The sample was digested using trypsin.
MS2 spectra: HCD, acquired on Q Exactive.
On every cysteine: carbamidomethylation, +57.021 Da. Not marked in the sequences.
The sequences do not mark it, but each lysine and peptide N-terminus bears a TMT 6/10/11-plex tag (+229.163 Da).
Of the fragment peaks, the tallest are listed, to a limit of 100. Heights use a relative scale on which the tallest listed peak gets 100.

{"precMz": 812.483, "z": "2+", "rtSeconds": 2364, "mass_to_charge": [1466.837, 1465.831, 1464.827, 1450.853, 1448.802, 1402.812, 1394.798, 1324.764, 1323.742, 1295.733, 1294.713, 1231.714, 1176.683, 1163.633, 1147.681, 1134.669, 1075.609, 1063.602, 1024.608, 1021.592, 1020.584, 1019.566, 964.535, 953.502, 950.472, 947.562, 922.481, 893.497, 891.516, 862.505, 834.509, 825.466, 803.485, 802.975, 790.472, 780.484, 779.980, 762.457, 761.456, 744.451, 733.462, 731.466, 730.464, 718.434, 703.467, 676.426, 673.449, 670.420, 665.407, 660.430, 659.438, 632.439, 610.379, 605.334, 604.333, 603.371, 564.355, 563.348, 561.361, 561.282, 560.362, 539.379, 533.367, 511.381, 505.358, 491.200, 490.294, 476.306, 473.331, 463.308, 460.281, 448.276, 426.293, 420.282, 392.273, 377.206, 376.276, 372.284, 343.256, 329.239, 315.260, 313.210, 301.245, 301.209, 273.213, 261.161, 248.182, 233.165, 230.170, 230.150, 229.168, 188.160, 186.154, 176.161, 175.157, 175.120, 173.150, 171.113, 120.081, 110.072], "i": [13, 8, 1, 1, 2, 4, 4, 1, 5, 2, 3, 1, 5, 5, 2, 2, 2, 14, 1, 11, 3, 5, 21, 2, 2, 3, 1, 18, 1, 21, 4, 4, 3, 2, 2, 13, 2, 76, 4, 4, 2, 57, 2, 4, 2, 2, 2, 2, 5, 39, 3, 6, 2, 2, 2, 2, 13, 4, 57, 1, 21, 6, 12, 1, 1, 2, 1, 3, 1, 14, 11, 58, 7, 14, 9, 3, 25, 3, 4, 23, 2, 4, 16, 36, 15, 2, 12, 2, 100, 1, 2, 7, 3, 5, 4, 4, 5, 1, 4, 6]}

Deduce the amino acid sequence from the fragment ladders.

Precursor record: m/z 812.483 | charge 2+ | neutral mass 1622.951 Da.

y ions in order from the C-terminus, measured from water plus a proton (19.018):
y1 376.276: +357.258 = K(+229.16)
y2 463.308: +87.032 = S
y3 564.355: +101.047 = T
y4 665.407: +101.052 = T
y5 762.457: +97.050 = P
y6 893.497: +131.040 = M
y7 964.535: +71.038 = A
y8 1063.602: +99.067 = V
y9 1176.683: +113.081 = L/I
From the last y ion up to MH+: 447.28 = tentatively A + F, after taking off the terminal +229.16, order unknown

Starting from a proton (1.007), the b series reads from the N-terminus:
b1 301.209: +300.202 = A with the terminal +229.16
b2 448.276: +147.067 = F
b3 561.361: +113.085 = L/I
b4 660.430: +99.069 = V
b5 731.466: +71.036 = A
b6 862.505: +131.039 = M

Result: AFIVAMPTTSK, 1622.947 Da (calculated). Telling L from I takes more than these masses.

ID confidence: very strong
Identified fragments: 120.08 (F immonium), 171.11 (int(VA)), 230.17 (tag ion), 233.17 (int(FI-CO)), 261.16 (int(FI)), 273.21 (a1), 301.21 (b1), 376.28 (y1), 420.28 (a2), 448.28 (b2), 463.31 (y2), 533.37 (a3), 561.36 (b3), 564.36 (y3), 660.43 (b4), 665.41 (y4), 703.47 (a5), 731.47 (b5), 744.45 (y5-H2O), 762.46 (y5), 834.51 (a6), 862.51 (b6), 893.50 (y6), 964.54 (y7), 1063.60 (y8), 1176.68 (y9)